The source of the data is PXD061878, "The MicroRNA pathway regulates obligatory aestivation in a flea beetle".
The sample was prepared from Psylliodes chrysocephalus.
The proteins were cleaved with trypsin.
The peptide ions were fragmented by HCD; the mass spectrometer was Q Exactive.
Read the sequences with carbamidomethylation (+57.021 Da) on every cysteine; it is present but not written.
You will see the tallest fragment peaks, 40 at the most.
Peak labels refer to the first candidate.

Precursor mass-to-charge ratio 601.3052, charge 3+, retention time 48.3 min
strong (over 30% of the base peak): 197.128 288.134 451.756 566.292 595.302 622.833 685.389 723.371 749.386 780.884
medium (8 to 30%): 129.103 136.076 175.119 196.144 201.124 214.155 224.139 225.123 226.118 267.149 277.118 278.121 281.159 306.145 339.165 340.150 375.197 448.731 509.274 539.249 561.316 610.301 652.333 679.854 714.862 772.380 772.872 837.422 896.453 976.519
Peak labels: y1 at 175.119, y4^2 at 281.159, y7^2 at 451.756, y8^2 at 509.274, y9^2 at 566.292, y10^2 at 622.833, y11^2 at 679.854, y12^2 at 723.371, y13^2 at 780.884, y14^2 at 837.422, y12-17^2 at 714.862, b2-18 at 224.139, b2-17 at 225.123, b3-18 at 339.165, b3-17 at 340.150, a2 at 214.155, precursor-18^3 at 595.302
Interpretation: QLDSNLNDLLDETRR (0.99)
Modified residues: none
Elemental formula: C73H124N24O29
Calculated monoisotopic mass: 1800.8966 Da
Precursor mass error: -1.6 ppm
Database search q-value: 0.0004
From protein: Uncharacterized protein (PSYICH_LOCUS3281, A0A9P0CEZ3)
Neutral mass: 1800.894 Da
Looks chimeric with: GTFFPLTGM(ox)SK/2 at m/z 601.30, with b3 at 306.145, y5 at 539.249, y6 at 652.333, y7 at 749.386, y8 at 896.453